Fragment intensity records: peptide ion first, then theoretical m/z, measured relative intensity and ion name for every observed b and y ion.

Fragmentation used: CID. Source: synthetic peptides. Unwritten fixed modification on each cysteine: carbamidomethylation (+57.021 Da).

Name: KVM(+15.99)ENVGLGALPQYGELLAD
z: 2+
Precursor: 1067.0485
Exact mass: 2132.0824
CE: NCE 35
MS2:
mz[617.314]=0.010(y6) mz[618.292]=0.020(b5) mz[717.360]=0.070(b6) mz[774.381]=0.040(b7) mz[780.377]=0.040(y7) mz[787.406]=0.020(b15^2+)
mz[851.927]=0.020(b16^2+) mz[887.466]=0.170(b8) mz[908.436]=0.160(y8) mz[944.487]=0.070(b9) mz[965.011]=0.240(b18^2+) mz[1000.530]=0.330(b19^2+)
mz[1005.489]=1.000(y9) mz[1015.524]=0.200(b10) mz[1118.573]=0.180(y10) mz[1128.608]=0.940(b11) mz[1189.610]=0.020(y11) mz[1225.661]=0.010(b12)
mz[1246.631]=0.110(y12) mz[1353.719]=0.050(b13) mz[1359.715]=0.020(y13) mz[1416.737]=0.090(y14) mz[1515.805]=0.010(y15) mz[1516.783]=0.060(b14)
mz[1702.847]=0.020(b16)

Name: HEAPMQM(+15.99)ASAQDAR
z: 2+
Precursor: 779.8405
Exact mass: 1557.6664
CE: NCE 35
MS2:
mz[246.156]=0.134(y2) mz[267.109]=0.269(b2) mz[338.146]=0.224(b3) mz[361.183]=0.030(y3) mz[456.689]=0.045(b8^2+) mz[489.242]=0.164(y4)
mz[497.225]=0.045(y9^2+) mz[500.205]=0.030(b9^2+) mz[560.279]=0.119(y5) mz[562.745]=0.045(y10^2+) mz[611.271]=0.254(y11^2+) mz[646.790]=0.254(y12^2+)
mz[647.311]=0.119(y6) mz[657.266]=0.045(b12^2+) mz[694.298]=0.030(b6) mz[711.311]=0.239(y13^2+) mz[718.348]=0.015(y7) mz[865.383]=0.149(y8)
mz[912.370]=0.090(b8) mz[993.442]=0.104(y9) mz[999.402]=0.045(b9) mz[1070.439]=0.030(b10) mz[1198.498]=0.075(b11) mz[1221.535]=1.000(y11)
mz[1292.572]=0.657(y12) mz[1313.525]=0.492(b12) mz[1421.615]=0.119(y13)

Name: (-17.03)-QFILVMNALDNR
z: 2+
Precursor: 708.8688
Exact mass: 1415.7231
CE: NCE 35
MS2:
mz[289.162]=0.230(y2) mz[372.192]=0.200(b3) mz[404.189]=0.420(y3) mz[417.200]=0.020(y7^2+) mz[466.735]=0.030(y8^2+) mz[485.276]=0.570(b4)
mz[517.273]=0.280(y4) mz[523.277]=0.200(y9^2+) mz[579.819]=0.110(y10^2+) mz[584.344]=0.930(b5) mz[588.310]=0.210(y5) mz[653.353]=0.050(y11^2+)
mz[702.353]=0.150(y6) mz[715.385]=0.060(b6) mz[829.428]=0.050(b7) mz[833.393]=1.000(y7) mz[900.465]=0.420(b8) mz[932.462]=0.320(y8)
mz[1013.549]=0.410(b9) mz[1045.546]=0.060(y9) mz[1128.576]=0.020(b10) mz[1158.630]=0.020(y10) mz[1242.619]=0.060(b11)

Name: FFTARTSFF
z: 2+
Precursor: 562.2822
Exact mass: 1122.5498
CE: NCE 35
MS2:
mz[166.086]=0.080(y1) mz[295.144]=0.300(b2) mz[313.155]=0.150(y2) mz[396.192]=0.090(b3) mz[406.208]=0.060(b7^2+) mz[415.214]=0.050(y7^2+)
mz[479.743]=0.380(b8^2+) mz[488.748]=0.060(y8^2+) mz[501.234]=0.080(y4) mz[623.330]=0.100(b5) mz[657.336]=0.070(y5) mz[724.378]=0.060(b6)
mz[728.373]=0.170(y6) mz[811.410]=0.260(b7) mz[829.420]=1.000(y7) mz[958.478]=0.410(b8) mz[976.489]=0.030(y8)

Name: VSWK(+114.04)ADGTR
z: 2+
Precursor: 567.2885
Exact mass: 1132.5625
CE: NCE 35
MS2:
mz[175.119]=0.020(y1) mz[187.108]=0.020(b2) mz[276.167]=0.030(y2) mz[333.188]=0.180(y3) mz[373.187]=0.010(b3) mz[381.199]=0.030(y6^2+)
mz[429.709]=0.050(b7^2+) mz[448.215]=0.180(y4) mz[474.238]=1.000(y7^2+) mz[480.233]=0.010(b8^2+) mz[517.754]=0.320(y8^2+) mz[519.252]=0.420(y5)
mz[615.325]=0.170(b4) mz[686.362]=0.090(b5) mz[761.390]=0.190(y6) mz[801.389]=0.100(b6) mz[858.410]=0.020(b7) mz[947.469]=0.070(y7)
mz[959.458]=0.030(b8) mz[1034.501]=0.020(y8)

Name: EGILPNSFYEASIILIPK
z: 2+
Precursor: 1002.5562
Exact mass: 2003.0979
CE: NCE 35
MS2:
mz[300.155]=0.050(b3) mz[357.250]=0.060(y3) mz[413.239]=0.050(b4) mz[470.334]=0.050(y4) mz[583.418]=0.060(y5) mz[696.502]=0.020(y6)
mz[711.367]=0.050(b7) mz[783.534]=0.070(y7) mz[796.440]=1.000(y14^2+) mz[852.982]=0.240(y15^2+) mz[854.571]=0.090(y8) mz[858.436]=0.050(b8)
mz[909.524]=0.010(y16^2+) mz[938.035]=0.020(y17^2+) mz[983.614]=0.100(y9) mz[1021.499]=0.020(b9) mz[1146.677]=0.200(y10) mz[1150.542]=0.020(b10)
mz[1221.579]=0.020(b11) mz[1293.745]=0.100(y11) mz[1308.611]=0.010(b12) mz[1380.777]=0.080(y12) mz[1421.695]=0.030(b13) mz[1494.820]=0.030(y13)
mz[1534.779]=0.040(b14) mz[1591.873]=0.650(y14) mz[1647.863]=0.050(b15) mz[1704.957]=0.030(y15) mz[1760.947]=0.100(b16)

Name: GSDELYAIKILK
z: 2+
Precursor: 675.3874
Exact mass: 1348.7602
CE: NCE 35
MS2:
mz[260.088]=0.210(b3) mz[343.252]=0.020(y6^2+) mz[373.281]=0.160(y3) mz[389.130]=0.130(b4) mz[424.784]=0.010(y7^2+) mz[481.326]=0.060(y8^2+)
mz[489.251]=0.010(b9^2+) mz[501.376]=0.380(y4) mz[502.214]=0.190(b5) mz[545.847]=0.310(y9^2+) mz[602.335]=0.040(b11^2+) mz[603.361]=0.250(y10^2+)
mz[614.460]=0.310(y5) mz[646.877]=0.800(y11^2+) mz[665.278]=0.200(b6) mz[685.497]=0.340(y6) mz[736.315]=0.140(b7) mz[848.560]=1.000(y7)
mz[849.399]=0.510(b8) mz[961.644]=0.300(y8) mz[977.494]=0.050(b9) mz[1090.578]=0.260(b10) mz[1203.662]=0.190(b11) mz[1205.714]=0.020(y10)

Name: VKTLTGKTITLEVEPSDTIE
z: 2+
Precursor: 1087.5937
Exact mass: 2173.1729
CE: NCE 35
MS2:
mz[442.302]=0.040(b4) mz[522.327]=0.010(b10^2+) mz[543.350]=0.030(b5) mz[564.251]=0.010(y5) mz[578.869]=0.030(b11^2+) mz[600.372]=0.020(b6)
mz[643.390]=0.110(b12^2+) mz[661.304]=0.760(y6) mz[692.924]=0.030(b13^2+) mz[728.466]=0.090(b7) mz[757.445]=0.080(b14^2+) mz[787.912]=0.030(y14^2+)
mz[790.346]=0.240(y7) mz[805.972]=0.030(b15^2+) mz[816.422]=0.060(y15^2+) mz[829.514]=0.060(b8) mz[849.488]=0.050(b16^2+) mz[866.946]=0.020(y16^2+)
mz[889.415]=0.110(y8) mz[907.001]=0.380(b17^2+) mz[923.488]=0.070(y17^2+) mz[942.598]=0.300(b9) mz[957.525]=0.250(b18^2+) mz[974.012]=0.030(y18^2+)
mz[1014.067]=0.900(b19^2+) mz[1018.458]=0.230(y9) mz[1038.060]=0.030(y19^2+) mz[1043.646]=0.160(b10) mz[1131.542]=0.100(y10) mz[1156.730]=0.520(b11)
mz[1232.589]=0.110(y11) mz[1285.773]=0.270(b12) mz[1345.673]=0.040(y12) mz[1384.841]=0.550(b13) mz[1446.721]=0.020(y13) mz[1513.884]=1.000(b14)
mz[1574.816]=0.030(y14) mz[1610.936]=0.010(b15) mz[1631.837]=0.060(y15) mz[1697.968]=0.010(b16) mz[1732.885]=0.040(y16) mz[1812.995]=0.020(b17)
mz[1947.017]=0.020(y18)

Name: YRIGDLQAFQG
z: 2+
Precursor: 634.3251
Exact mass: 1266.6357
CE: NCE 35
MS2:
mz[204.098]=0.080(y2) mz[303.156]=0.050(b5^2+) mz[320.172]=0.080(b2) mz[351.166]=0.100(y3) mz[422.203]=0.050(y4) mz[423.727]=0.030(b7^2+)
mz[433.256]=0.020(b3) mz[459.246]=0.050(b8^2+) mz[490.277]=0.020(b4) mz[532.780]=0.280(b9^2+) mz[550.262]=0.060(y5) mz[552.793]=0.020(y10^2+)
mz[596.809]=1.000(b10^2+) mz[605.304]=0.910(b5) mz[663.346]=0.040(y6) mz[718.388]=0.110(b6) mz[835.394]=0.020(y8) mz[846.447]=0.270(b7)
mz[917.484]=0.330(b8) mz[948.479]=0.110(y9) mz[1064.552]=0.370(b9)

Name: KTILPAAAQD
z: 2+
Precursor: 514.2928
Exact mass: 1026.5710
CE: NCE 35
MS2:
mz[262.103]=0.100(y2) mz[312.708]=0.010(b6^2+) mz[333.140]=0.160(y3) mz[343.234]=0.080(b3) mz[383.745]=0.230(b8^2+) mz[404.178]=0.050(y4)
mz[447.774]=0.640(b9^2+) mz[456.318]=1.000(b4) mz[475.215]=0.030(y5) mz[553.371]=0.050(b5) mz[572.267]=0.860(y6) mz[624.408]=0.060(b6)
mz[685.352]=0.110(y7) mz[695.445]=0.390(b7) mz[766.482]=0.340(b8) mz[894.541]=0.060(b9) mz[899.483]=0.010(y9)

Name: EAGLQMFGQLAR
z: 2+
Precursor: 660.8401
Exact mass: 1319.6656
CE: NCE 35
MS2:
mz[246.156]=0.130(y2) mz[258.108]=0.040(b3) mz[346.198]=0.010(y6^2+) mz[359.240]=0.210(y3) mz[371.193]=0.070(b4) mz[475.747]=0.100(y8^2+)
mz[487.299]=0.150(y4) mz[499.251]=0.090(b5) mz[532.289]=0.050(y9^2+) mz[544.320]=0.910(y5) mz[560.800]=0.090(y10^2+) mz[596.319]=0.040(y11^2+)
mz[630.292]=0.130(b6) mz[691.389]=0.860(y6) mz[777.360]=0.140(b7) mz[822.429]=1.000(y7) mz[834.381]=0.060(b8) mz[950.488]=0.640(y8)
mz[962.440]=0.060(b9) mz[1063.572]=0.030(y9) mz[1075.524]=0.090(b10) mz[1120.593]=0.060(y10) mz[1146.561]=0.080(b11)

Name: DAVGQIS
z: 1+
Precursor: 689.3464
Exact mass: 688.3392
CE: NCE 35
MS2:
mz[286.140]=0.040(b3) mz[343.161]=0.020(b4) mz[347.193]=0.020(y3) mz[404.214]=0.060(y4) mz[471.220]=0.190(b5) mz[503.282]=0.120(y5)
mz[584.304]=1.000(b6)